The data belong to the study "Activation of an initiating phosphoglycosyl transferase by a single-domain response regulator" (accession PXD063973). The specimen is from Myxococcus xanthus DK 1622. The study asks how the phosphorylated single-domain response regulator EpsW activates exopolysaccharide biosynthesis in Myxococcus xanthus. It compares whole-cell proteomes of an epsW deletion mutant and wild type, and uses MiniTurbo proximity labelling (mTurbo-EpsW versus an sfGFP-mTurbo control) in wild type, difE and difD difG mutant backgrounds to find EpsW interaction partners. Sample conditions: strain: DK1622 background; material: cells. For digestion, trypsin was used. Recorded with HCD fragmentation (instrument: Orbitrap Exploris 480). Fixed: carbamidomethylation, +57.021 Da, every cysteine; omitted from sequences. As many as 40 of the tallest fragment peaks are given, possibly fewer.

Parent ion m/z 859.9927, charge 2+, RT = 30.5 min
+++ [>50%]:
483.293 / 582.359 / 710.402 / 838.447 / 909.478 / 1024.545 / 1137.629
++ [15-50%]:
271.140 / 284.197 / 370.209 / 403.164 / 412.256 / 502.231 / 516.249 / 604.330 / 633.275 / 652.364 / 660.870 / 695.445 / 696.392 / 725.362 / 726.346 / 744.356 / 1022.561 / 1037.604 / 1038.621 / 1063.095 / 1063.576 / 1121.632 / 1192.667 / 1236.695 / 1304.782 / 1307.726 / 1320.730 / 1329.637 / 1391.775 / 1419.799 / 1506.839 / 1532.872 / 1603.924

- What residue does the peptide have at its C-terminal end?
  P = proline.

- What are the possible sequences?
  {"LVAQAVLGERPAVDLAP": 0.99}

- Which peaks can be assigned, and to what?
  1024.545 y10
1137.629 y11
1236.695 y12
1307.726 y13
1506.839 y15
284.197 b3
412.256 b4
483.293 b5
582.359 b6
695.445 b7
1037.604 b10
1304.782 b13
1419.799 b14
710.402 b14(2+)
1532.872 b15
1603.924 b16
271.140 int AQA
370.209 int VAQA

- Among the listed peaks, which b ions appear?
  b3, b4, b5, b6, b7, b10, b13, b14, b15 and b16.

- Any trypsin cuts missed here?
  Missed sites: 0.

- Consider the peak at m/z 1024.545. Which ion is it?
  m/z 1024.545 corresponds to y10, i.e. the last 10 residues (GERPAVDLAP), charge 1+.